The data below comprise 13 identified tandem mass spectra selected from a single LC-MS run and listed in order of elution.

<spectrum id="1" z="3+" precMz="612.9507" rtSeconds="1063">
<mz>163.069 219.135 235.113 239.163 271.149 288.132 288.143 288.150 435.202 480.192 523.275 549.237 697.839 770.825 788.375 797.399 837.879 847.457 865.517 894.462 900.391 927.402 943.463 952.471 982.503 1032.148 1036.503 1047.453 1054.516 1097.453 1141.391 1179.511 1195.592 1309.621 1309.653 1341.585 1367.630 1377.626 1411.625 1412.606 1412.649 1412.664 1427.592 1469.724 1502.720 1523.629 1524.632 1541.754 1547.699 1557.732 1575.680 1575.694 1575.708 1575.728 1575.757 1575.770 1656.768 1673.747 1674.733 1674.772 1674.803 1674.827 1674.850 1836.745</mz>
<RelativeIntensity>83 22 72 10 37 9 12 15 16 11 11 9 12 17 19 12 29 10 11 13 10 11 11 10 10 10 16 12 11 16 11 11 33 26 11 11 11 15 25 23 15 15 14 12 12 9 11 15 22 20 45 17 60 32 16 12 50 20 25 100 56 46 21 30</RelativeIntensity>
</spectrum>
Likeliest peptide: HPAENGKSNFLNCYVSG (prob. 0.99)
Molecular formula: C79H117N23O26S
Intensity explained: 39%
Order not shown by the fragments: H1-P2, A3-E4, G6-L11, S16-G17
Explained peaks:
163.069,y2
235.113,b2
435.202,b4
549.237,b5
1195.592,b11
1309.621,b12
1412.649,b13
1575.694,b14
788.375,b14^2+
1674.772,b15
837.879,b15^2+
288.143,b3-H2O
697.839,b13-H2O^2+
1557.732,b14-H2O
1656.768,b15-H2O
1547.699,a14
480.192,int. NCYV

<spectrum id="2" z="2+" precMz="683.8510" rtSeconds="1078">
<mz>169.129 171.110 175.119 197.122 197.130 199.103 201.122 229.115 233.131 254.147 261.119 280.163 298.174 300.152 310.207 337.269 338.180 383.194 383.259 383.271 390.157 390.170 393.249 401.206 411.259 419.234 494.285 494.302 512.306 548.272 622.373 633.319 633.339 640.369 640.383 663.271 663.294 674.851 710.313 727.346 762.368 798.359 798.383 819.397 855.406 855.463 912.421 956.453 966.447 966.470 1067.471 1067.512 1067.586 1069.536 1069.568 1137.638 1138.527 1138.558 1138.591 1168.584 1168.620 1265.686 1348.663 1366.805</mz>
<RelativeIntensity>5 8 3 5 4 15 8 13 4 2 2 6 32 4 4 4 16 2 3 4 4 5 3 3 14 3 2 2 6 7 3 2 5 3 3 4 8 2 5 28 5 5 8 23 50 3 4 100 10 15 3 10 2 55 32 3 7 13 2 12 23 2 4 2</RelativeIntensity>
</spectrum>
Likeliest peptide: IWTFGVNMKEAA (prob. 0.90)
Molecular formula: C63H95N15O17S
Intensity explained: 12%
Order not shown by the fragments: I1-W2, N7-A12
Explained peaks:
663.294,y6
762.368,y7
819.397,y8
966.470,y9
1067.512,y10
401.206,b3
548.272,b4
383.194,b3-H2O
674.851,precursor-H2O^2+

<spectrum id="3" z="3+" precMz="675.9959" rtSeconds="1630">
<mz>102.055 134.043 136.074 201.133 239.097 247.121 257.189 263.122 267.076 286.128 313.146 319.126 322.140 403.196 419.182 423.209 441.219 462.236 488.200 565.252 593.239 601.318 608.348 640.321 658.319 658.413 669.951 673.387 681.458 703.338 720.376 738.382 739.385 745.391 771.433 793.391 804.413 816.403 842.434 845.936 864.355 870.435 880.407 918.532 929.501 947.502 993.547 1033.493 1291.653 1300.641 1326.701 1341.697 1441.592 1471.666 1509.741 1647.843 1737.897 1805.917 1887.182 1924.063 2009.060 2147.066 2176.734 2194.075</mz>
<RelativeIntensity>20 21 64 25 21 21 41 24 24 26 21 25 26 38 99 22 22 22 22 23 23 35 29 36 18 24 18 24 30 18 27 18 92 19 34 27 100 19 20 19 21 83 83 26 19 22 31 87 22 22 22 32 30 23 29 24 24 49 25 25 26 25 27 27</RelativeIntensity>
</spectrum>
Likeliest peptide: DPKGPLMMYISKM[+15.9949]VPTSD (prob. 0.99)
Molecular formula: C88H144N20O28S3
Intensity explained: 39%
Order not shown by the fragments: D1-L6, K12-V14, P15-T16
Explained peaks:
134.043,y1
419.182,y4
793.391,y7
880.407,y8
608.348,b6
739.385,b7
870.435,b8
1033.493,b9
804.413,b14^2+
1805.917,b16
929.501,y9-CH4SO
842.434,a8
462.236,int. SKM[+15.9949]V
136.074,immonium Y

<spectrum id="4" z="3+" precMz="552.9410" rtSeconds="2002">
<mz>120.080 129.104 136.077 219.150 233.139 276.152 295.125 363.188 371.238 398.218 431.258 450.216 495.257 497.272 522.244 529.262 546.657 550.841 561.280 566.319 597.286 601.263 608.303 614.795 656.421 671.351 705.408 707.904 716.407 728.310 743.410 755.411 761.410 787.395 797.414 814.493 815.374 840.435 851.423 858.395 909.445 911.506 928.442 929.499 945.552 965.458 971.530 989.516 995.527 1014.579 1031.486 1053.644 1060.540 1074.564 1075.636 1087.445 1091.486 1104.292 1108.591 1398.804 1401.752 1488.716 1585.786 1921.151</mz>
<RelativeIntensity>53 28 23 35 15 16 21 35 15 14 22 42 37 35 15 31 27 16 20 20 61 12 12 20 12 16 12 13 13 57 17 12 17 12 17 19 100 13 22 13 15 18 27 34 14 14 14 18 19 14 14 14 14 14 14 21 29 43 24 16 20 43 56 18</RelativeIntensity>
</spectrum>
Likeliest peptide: APFLHYLSMFSSKE (prob. 0.99)
Molecular formula: C78H113N17O21S
Intensity explained: 49%
Order not shown by the fragments: none
Explained peaks:
276.152,y2
363.188,y3
450.216,y4
597.286,y5
728.310,y6
815.374,y7
928.442,y8
1091.486,y9
614.795,y10^2+
671.351,y11^2+
1488.716,y12
1585.786,y13
529.262,y13^3+
566.319,b5
929.499,b8
1060.540,b9
755.411,b13^2+
911.506,b8-H2O
398.218,int. FLH
561.280,int. FLHY
120.080,immonium F
136.077,immonium Y

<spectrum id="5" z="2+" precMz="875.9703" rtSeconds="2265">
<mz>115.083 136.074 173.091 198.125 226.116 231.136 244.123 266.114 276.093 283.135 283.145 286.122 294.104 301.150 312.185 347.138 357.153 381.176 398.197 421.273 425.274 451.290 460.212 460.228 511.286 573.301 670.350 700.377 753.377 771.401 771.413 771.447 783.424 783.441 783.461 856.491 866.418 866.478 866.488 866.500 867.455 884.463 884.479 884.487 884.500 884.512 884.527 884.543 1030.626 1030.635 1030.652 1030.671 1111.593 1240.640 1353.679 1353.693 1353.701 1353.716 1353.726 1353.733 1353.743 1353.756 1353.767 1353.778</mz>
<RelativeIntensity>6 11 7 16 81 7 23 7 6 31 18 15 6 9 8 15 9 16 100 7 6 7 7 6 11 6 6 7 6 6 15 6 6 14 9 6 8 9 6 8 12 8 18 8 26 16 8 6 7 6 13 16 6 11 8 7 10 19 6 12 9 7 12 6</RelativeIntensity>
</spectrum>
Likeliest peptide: TPLLM[+15.9949]QALPMGALPQGP (prob. 0.99)
Molecular formula: C78H131N19O22S2
Intensity explained: 36%
Order not shown by the fragments: T1-L3, M5-Q6, P9-A12, G16-P17
Explained peaks:
173.091,y2
301.150,y3
398.197,y4
511.286,y5
312.185,b3
425.274,b4
700.377,b6
771.401,b7
884.487,b8
1240.640,b12
1353.726,b13
283.135,y3-H2O
381.176,y4-NH3
866.478,b8-H2O
856.491,a8
286.122,int. PMG
347.138,int. M[+15.9949]QA
357.153,int. PMGA
460.228,int. LM[+15.9949]QA
670.350,int. PLLM[+15.9949]QA

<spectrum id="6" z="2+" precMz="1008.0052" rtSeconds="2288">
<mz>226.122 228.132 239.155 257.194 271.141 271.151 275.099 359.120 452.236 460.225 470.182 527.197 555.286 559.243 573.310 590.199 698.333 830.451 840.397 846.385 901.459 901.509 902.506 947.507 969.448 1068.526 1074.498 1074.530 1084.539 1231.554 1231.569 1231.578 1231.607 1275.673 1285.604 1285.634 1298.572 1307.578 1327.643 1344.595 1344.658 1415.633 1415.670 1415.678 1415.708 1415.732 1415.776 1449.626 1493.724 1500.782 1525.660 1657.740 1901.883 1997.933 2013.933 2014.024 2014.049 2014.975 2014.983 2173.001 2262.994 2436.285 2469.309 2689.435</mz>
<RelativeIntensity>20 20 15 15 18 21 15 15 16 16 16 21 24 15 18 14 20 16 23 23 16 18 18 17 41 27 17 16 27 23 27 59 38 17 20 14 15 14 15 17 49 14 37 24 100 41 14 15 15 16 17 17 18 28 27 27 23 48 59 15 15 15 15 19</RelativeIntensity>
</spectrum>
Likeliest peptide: KDENLALYVENQFREF (prob. 0.90)
Molecular formula: C91H135N23O29
Intensity explained: 30%
Order not shown by the fragments: K1-L5, N11-F16
Explained peaks:
840.397,y6
969.448,y7
1068.526,y8
1231.578,y9
1344.658,y10
1415.708,y11
947.507,b8
1327.643,y10-NH3
226.122,b2-H2O
470.182,b4-NH3
2014.983,precursor
359.120,int. DEN

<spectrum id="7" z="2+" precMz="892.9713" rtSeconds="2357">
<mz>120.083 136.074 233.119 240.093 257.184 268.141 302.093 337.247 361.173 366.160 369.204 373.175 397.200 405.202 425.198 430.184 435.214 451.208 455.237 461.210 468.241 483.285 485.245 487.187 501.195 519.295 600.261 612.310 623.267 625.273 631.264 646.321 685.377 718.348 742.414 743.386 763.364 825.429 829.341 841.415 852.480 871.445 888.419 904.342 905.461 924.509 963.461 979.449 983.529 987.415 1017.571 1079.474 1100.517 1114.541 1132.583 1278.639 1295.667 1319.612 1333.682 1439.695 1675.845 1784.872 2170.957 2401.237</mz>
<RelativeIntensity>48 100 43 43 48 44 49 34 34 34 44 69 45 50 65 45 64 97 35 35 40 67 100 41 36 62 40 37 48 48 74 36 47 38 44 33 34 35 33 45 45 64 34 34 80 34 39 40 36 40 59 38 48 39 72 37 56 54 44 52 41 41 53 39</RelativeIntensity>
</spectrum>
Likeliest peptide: NEKVLTGYLNYMVQL (prob. 0.90)
Molecular formula: C81H129N19O24S
Intensity explained: 19%
Order not shown by the fragments: N1-T6, L9-N10, M12-V13, Q14-L15
Explained peaks:
1100.517,y9
685.377,b6
742.414,b7
905.461,b8
1132.583,b10
1295.667,b11
763.364,b13^2+
888.419,b8-NH3
1114.541,b10-H2O
1278.639,b11-NH3
136.074,immonium Y

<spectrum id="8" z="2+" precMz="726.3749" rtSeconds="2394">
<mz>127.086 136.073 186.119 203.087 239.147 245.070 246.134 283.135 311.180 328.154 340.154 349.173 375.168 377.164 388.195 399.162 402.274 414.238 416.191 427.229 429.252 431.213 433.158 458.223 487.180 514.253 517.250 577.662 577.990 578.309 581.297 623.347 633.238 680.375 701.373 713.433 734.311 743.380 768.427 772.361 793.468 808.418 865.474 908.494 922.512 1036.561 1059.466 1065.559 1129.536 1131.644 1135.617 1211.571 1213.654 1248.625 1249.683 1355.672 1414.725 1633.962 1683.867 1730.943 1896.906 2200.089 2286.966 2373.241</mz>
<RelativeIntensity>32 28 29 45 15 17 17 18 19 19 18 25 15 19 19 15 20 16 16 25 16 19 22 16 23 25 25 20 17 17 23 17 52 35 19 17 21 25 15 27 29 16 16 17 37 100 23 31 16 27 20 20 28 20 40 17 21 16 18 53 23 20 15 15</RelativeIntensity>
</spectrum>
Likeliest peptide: AMNVNEIFMAIAK (prob. 0.99)
Molecular formula: C64H106N16O18S2
Intensity explained: 25%
Order not shown by the fragments: A1-M2, F8-M9, A10-K13
Explained peaks:
402.274,y4
680.375,y6
793.468,y7
922.512,y8
1036.561,y9
1135.617,y10
1249.683,y11
203.087,b2
416.191,b4
772.361,b7
399.162,b4-NH3

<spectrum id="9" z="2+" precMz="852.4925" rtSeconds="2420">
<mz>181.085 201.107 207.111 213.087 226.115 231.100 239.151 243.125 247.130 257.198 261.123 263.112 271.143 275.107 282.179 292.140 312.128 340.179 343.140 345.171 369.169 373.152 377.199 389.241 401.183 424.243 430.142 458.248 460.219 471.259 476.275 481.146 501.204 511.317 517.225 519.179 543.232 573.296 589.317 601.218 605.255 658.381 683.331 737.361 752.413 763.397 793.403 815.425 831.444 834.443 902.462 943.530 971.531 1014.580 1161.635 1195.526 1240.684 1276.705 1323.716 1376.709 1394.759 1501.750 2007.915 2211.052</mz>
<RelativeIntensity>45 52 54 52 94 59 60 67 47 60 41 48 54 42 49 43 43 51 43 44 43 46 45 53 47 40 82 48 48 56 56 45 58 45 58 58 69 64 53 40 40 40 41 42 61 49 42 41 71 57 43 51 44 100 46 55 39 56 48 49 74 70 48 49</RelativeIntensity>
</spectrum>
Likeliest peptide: VPIATFQIASSLSKEL (prob. 0.90)
Molecular formula: C78H130N18O24
Intensity explained: 10%
Order not shown by the fragments: V1-I3, T5-I8, A9-L12, K14-L16
Explained peaks:
389.241,y3
476.275,y4
834.443,y8
1323.716,y12
1394.759,y13
658.381,y6-H2O

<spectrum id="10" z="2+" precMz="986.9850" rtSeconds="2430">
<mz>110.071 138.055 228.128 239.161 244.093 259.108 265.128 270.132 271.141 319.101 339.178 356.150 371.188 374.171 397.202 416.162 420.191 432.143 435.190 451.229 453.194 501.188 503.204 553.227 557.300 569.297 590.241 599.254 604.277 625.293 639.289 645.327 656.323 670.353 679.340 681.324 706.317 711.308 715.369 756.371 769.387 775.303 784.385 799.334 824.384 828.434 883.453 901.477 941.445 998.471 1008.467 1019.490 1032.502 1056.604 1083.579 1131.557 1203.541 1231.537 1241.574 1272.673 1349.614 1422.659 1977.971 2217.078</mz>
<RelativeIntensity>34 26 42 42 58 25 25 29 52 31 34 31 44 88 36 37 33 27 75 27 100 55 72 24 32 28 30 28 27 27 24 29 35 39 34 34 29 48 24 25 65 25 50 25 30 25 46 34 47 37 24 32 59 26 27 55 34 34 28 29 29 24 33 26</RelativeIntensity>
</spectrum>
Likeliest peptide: EPPEFEIVGFTNHINVM (prob. 0.90)
Molecular formula: C90H133N21O27S
Intensity explained: 32%
Order not shown by the fragments: E1-E4, F5-I7, T11-M17
Explained peaks:
828.434,y7
1032.502,y9
1131.557,y10
453.194,b4
941.445,b8
998.471,b9
557.300,y10-H2O^2+
435.190,b4-H2O
711.308,b6-H2O
824.384,b7-H2O
374.171,int. PEF
420.191,int. GFTN
503.204,int. PEFE
715.369,int. PEFEIV
110.071,immonium H

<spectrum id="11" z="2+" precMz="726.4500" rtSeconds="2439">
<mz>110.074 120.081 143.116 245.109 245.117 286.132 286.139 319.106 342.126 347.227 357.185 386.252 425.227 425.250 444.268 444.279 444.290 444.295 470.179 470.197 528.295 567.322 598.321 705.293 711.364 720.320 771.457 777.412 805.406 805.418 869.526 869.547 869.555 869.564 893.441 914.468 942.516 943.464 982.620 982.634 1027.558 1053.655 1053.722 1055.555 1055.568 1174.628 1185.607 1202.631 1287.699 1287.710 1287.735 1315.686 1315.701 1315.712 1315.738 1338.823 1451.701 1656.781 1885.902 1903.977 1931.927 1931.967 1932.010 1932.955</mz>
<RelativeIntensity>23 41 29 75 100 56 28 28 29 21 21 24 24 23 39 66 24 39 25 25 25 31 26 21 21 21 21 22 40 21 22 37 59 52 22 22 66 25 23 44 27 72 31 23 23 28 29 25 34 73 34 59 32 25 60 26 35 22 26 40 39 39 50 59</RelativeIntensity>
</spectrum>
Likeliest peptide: LDGIAIGAALLPSLK (prob. 0.90)
Molecular formula: C67H118N16O19
Intensity explained: 14%
Order not shown by the fragments: D2-G3, G7-L11, S13-K15
Explained peaks:
347.227,y3
444.279,y4
869.547,y9
982.634,y10
1053.655,y11
1338.823,y14
286.139,b3
1287.735,b14-H2O

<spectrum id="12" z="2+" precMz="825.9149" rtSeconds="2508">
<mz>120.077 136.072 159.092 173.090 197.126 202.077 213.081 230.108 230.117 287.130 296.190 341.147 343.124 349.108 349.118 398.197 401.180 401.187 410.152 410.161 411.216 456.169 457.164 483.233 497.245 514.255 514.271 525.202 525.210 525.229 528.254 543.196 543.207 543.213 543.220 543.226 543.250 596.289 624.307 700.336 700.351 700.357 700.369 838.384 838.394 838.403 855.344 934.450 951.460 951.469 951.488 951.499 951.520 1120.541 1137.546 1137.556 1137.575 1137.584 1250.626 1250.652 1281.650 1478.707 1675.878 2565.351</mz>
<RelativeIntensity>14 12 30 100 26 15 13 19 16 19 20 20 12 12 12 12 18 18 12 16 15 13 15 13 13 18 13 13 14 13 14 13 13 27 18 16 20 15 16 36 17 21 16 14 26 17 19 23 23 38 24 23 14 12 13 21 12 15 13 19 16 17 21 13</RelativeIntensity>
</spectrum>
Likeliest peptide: DPENSPVVLWLNGGPG (prob. 0.99)
Molecular formula: C74H111N19O24
Intensity explained: 44%
Order not shown by the fragments: D1-P2, E3-N4, P6-V8, P15-G16
Explained peaks:
173.090,y2
230.117,y3
287.130,y4
401.180,y5
514.255,y6
700.336,y7
213.081,b2
456.169,b4
543.207,b5
838.394,b8
951.469,b9
1137.556,b10
1250.652,b11
1478.707,b14
497.245,y6-NH3
525.202,b5-H2O
934.450,b9-NH3
1120.541,b10-NH3
296.190,int. PVV
341.147,int. PEN
398.197,int. NSPV
525.229,int. PENSP
159.092,immonium W

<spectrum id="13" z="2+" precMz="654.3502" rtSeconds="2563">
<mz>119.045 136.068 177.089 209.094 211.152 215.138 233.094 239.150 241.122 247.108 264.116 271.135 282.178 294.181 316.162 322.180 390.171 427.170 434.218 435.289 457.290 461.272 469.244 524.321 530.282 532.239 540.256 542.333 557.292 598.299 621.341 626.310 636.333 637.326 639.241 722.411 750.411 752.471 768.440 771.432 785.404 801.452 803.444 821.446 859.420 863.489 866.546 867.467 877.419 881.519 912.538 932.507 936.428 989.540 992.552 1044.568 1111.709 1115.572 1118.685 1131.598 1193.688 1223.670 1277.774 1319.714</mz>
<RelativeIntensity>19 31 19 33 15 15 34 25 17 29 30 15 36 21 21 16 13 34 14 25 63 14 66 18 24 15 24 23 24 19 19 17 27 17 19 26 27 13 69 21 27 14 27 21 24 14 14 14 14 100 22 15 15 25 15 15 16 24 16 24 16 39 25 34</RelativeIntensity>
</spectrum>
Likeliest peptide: EPIFPALIYSSA (prob. 0.90)
Molecular formula: C63H94N12O18
Intensity explained: 38%
Order not shown by the fragments: E1-F4, P5-L7, S11-A12
Explained peaks:
177.089,y2
264.116,y3
427.170,y4
540.256,y5
821.446,y8
768.440,b7
881.519,b8
1044.568,b9
1131.598,b10
803.444,y8-H2O
209.094,b2-H2O
322.180,b3-H2O
469.244,b4-H2O
637.326,b6-H2O
750.411,b7-H2O
863.489,b8-H2O
282.178,int. PAL
316.162,int. FPA
461.272,int. ALIY

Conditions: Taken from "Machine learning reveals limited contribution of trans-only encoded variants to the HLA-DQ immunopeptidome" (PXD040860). Species of origin: Homo sapiens. Sample conditions: run type: fraction series; strain: IHW09013; material: HLA-homozygous B lymphoblastoid cells; medium: RPMI with 15% fetal bovine serum and sodium pyruvate; extract: HLA-DQ-bound peptides (SPVL3 antibody affinity eluate); fraction: RP-HPLC fraction 26. Protease: none. Measured on TripleTOF 5600.